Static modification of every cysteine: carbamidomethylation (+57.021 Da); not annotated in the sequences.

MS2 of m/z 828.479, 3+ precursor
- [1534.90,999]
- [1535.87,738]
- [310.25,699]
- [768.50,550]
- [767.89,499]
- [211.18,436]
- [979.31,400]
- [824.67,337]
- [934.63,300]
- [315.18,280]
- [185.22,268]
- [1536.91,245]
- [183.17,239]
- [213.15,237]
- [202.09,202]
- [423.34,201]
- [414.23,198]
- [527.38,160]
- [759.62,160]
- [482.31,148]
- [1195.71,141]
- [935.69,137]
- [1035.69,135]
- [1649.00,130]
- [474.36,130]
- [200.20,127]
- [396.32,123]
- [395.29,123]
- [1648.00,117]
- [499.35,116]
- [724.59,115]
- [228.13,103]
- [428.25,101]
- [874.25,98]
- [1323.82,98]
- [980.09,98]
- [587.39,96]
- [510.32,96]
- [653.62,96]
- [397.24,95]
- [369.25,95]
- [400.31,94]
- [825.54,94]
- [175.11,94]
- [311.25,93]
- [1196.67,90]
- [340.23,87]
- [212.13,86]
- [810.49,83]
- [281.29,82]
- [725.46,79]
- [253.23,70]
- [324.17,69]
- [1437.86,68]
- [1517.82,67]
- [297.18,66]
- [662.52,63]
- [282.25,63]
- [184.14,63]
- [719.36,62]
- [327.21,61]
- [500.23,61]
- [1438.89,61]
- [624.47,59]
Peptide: VLSNLPIVLPNQCTPLHLSVLR
How sure: 0.99
Formula: C112H191N31O30S
Share of listed intensity explained: 55%
Backbone bonds with an ion: 16 of 21
Protein match: Uncharacterized protein (Tb10.6k15.1120, Q38A46)
Location: 825-846
Order taken from the database: V1-L2, S3-N4, P15-L16, S19-L21
Identified fragments: 175.11 y1, 185.22 a2, 213.15 b2, 369.25 y3-H2O or b7²⁺, 396.32 b4-H2O, 414.23 b4, 474.36 y4, 499.35 a5, 510.32 b5-NH3, 527.38 b5, 587.39 y5, 624.47 b6, 662.52 y11²⁺, 724.59 y6, 767.89 y13²⁺, 824.67 y14²⁺, 874.25 y15²⁺, 934.63 y8, 935.69 y8+i, 979.31 y17²⁺, 1035.69 y9, 1195.71 y10, 1196.67 y10+i, 1323.82 y11, 1437.86 y12, 1438.89 y12+i, 1517.82 y13-NH3, 1534.90 y13, 1535.87 y13+i, 1648.00 y14, 1649.00 y14+i

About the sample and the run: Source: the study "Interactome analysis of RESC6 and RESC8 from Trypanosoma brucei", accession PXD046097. Origin (species): Trypanosoma brucei. Sample details: strain: procyclic form 29-13; material: mitochondrial extract; extract: streptavidin pulldown of biotinylated proteins; genotype: RESC6-TurboID, RESC14 RNAi. Protease used: trypsin. Mass spectrometer: Orbitrap Fusion Lumos. Fragmentation method: HCD. Expect fragment mass errors of up to 0.5 m/z.